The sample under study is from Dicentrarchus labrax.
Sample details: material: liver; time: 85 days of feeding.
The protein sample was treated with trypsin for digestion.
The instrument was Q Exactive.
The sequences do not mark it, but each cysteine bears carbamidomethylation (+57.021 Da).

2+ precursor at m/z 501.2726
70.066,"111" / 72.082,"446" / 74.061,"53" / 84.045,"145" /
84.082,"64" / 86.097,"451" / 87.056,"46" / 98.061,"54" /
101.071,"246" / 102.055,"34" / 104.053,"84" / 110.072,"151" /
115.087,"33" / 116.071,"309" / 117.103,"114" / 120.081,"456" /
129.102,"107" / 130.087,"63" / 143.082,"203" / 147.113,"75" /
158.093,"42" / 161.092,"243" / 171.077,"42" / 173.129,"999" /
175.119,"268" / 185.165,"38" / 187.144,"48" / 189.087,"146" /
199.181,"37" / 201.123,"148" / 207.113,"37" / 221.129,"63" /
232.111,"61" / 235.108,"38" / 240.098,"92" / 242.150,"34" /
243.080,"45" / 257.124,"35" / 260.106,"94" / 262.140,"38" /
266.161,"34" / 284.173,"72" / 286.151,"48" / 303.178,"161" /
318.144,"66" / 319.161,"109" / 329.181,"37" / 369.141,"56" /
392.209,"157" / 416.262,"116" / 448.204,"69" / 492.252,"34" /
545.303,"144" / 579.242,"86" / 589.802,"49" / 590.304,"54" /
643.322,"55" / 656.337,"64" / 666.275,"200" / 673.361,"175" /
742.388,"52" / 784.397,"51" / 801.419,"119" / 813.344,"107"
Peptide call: SIQQELQR
Confidence: near certain, 99%
Other candidates: none
Modified residues: none; Mass error: +0.5 ppm; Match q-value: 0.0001; Measured neutral mass: 1000.531 Da
Peak assignments: 173.129 [a2]; 86.097 [immonium L/I]; 175.119 [y1]; 101.071 [immonium Q]; 673.361 [y5]; 303.178 [y2]; 392.209 [y6-H2O(2+)]; 201.123 [b2]; 84.045 [immonium E-H2O]; 545.303 [y4]; 801.419 [y6]; 416.262 [y3]; 656.337 [y5-NH3]; 784.397 [y6-NH3]; 286.151 [y2-NH3]; 158.093 [y1-NH3]; 329.181 [b3]; 102.055 [immonium E]
Apparently also in the isolation window: STFSMEGDK (2+, m/z 501.22): 147.113 [y1]; 189.087 [b2]; 262.140 [y2]; 319.161 [y3]; 448.204 [y4]; 579.242 [y5]; 666.275 [y6]; 813.344 [y7]